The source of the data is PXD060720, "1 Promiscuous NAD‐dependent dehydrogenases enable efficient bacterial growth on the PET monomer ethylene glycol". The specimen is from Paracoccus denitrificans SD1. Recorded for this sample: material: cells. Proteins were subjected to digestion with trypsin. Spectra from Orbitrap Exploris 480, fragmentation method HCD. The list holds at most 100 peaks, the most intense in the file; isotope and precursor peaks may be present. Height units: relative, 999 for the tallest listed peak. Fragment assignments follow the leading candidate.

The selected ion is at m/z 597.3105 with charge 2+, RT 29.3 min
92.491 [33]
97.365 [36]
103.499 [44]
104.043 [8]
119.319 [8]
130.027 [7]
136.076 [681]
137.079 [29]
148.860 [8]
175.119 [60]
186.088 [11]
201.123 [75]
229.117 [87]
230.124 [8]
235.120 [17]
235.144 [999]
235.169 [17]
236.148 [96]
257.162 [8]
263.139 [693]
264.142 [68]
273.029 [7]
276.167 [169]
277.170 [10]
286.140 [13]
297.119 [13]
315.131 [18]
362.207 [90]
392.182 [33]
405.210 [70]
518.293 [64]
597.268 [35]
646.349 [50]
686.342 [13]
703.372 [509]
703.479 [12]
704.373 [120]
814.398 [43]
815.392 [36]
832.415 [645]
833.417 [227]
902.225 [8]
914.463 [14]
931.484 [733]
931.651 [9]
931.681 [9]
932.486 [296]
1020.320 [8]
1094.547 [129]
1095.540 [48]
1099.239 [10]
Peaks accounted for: 175.12 y1; 276.17 y2; 405.21 y3; 518.29 y4; 646.35 y5; 703.37 y6; 832.42 y7; 931.48 y8; 1094.55 y9; 263.14 b2; 362.21 b3; 686.34 y6-NH3; 814.40 y7-H2O; 914.46 y8-NH3; 235.14 a2; 186.09 int GQ; 201.12 int VE-CO; 229.12 int VE; 286.14 int VEG; 297.12 int EGQ-H2O; 315.13 int EGQ; 392.18 int YVE; 136.08 immonium Y; 137.08 immonium Y iso1; 236.15 a2 iso1; 264.14 b2 iso1; 277.17 y2 iso1; 704.37 y6 iso1; 833.42 y7 iso1; 932.49 y8 iso1
Potential peptides: {"VYVEGQLETR": "high"}
Modifications: none
Formula: C52H84N14O18
Precursor error: -2.0 ppm
Bond coverage: 9 of 9
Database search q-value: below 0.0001
Protein match: Single-stranded DNA-binding protein (Pden_3806, A1B8M8)
Position in protein: 78-87
Species: Paracoccus denitrificans